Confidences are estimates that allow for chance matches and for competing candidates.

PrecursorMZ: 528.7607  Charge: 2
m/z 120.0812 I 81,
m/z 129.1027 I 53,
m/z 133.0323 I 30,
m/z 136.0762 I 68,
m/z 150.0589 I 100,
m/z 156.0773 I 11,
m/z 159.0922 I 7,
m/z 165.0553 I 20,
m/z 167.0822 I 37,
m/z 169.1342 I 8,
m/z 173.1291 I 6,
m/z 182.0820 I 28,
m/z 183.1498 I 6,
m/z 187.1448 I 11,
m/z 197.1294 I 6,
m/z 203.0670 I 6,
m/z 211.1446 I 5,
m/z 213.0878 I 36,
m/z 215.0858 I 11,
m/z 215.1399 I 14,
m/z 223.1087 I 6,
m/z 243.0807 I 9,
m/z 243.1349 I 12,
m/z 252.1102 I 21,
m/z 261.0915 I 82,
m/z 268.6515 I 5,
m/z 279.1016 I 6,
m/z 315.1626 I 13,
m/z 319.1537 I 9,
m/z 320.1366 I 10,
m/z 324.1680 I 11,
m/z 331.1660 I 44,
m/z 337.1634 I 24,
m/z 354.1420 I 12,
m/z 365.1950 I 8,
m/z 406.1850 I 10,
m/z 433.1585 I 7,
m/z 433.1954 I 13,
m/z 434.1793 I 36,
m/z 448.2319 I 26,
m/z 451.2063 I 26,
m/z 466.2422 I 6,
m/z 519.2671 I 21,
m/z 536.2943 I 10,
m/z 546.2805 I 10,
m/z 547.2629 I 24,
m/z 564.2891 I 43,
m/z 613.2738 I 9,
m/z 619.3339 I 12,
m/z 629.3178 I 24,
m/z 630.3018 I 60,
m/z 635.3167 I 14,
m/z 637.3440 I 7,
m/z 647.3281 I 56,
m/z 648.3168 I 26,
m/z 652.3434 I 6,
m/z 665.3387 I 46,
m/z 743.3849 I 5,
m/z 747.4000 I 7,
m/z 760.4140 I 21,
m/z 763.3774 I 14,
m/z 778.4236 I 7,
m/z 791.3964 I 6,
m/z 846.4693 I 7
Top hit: QAHNLTIEM
ID confidence: 0.99
Elemental formula: C44H73N13O15S
Matched intensity: 42%
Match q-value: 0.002
Species: Homo sapiens
Residues whose order the peaks leave open: Q1-H3
Ion assignments: y_1 at 150.06, y_2 at 279.10, b_3 at 337.16, b_4 at 451.21, b_5 at 564.29, b_6 at 665.34, b_7 at 778.42, y_2-H2O at 261.09, b_3-H2O at 319.15, b_3-NH3 at 320.14, b_4-H2O at 433.20, b_4-NH3 at 434.18, b_5-H2O at 546.28, b_5-NH3 at 547.26, b_6-H2O at 647.33, b_6-NH3 at 648.32, b_6-H2O^2+ at 324.17, b_7-H2O at 760.41, a_5 at 536.29, a_6 at 637.34, int. HNL at 365.20, int. HNLT at 466.24

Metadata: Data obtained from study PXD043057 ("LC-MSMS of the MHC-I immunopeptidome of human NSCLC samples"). Sample from Homo sapiens. Sample details: material: lung tumor tissue; clinical group: non-small cell lung carcinoma; extract: MHC class I immunoprecipitation (W6/32), eluted peptides. No protease step here; the peptides were measured undigested. Analysis was carried out on orbitrap.